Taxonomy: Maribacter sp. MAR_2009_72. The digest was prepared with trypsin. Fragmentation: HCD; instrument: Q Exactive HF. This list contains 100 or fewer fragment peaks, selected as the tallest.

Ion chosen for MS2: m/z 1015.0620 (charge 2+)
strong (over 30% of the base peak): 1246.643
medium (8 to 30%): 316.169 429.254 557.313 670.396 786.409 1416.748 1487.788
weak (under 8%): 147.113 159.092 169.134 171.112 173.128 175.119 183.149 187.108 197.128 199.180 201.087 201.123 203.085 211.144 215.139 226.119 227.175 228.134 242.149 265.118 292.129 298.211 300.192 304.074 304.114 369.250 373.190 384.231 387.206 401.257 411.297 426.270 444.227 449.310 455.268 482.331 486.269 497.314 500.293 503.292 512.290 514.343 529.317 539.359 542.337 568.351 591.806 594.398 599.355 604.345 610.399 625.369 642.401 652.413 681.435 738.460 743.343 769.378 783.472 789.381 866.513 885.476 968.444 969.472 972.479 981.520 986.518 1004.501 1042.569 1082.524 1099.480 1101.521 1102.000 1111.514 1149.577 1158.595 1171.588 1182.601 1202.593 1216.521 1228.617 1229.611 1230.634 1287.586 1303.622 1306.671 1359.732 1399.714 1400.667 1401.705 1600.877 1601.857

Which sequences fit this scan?
MALLLAGLPYTVPGETINR
Confidence: firm, 99%

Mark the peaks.
169.134: internal VP-CO, 171.112: internal GL, 173.128: internal TV-CO, 175.119: y1, 183.149: internal LP-CO, 197.128: internal VP, 199.180: internal LL-CO, 201.123: internal TV, 203.085: b2, 211.144: internal LP, 215.139: internal TI, 227.175: internal LL, 228.134: internal IN, 242.149: internal LAG, 265.118: internal YT, 298.211: internal ALL, 316.169: b3, 401.257: a4, 411.297: internal ALLL, 429.254: b4, 486.269: y4-NH3, 503.292: y4, 514.343: a5, 542.337: b5, 642.401: a7, 670.396: b7, 769.378: y7-NH3, 783.472: b8, 786.409: y7, 885.476: y8, 986.518: y9, 1149.577: y10, 1228.617: y11-H2O, 1229.611: y11-NH3, 1246.643: y11, 1359.732: y12, 1399.714: y13-NH3, 1416.748: y13, 1487.788: y14, 1600.877: y15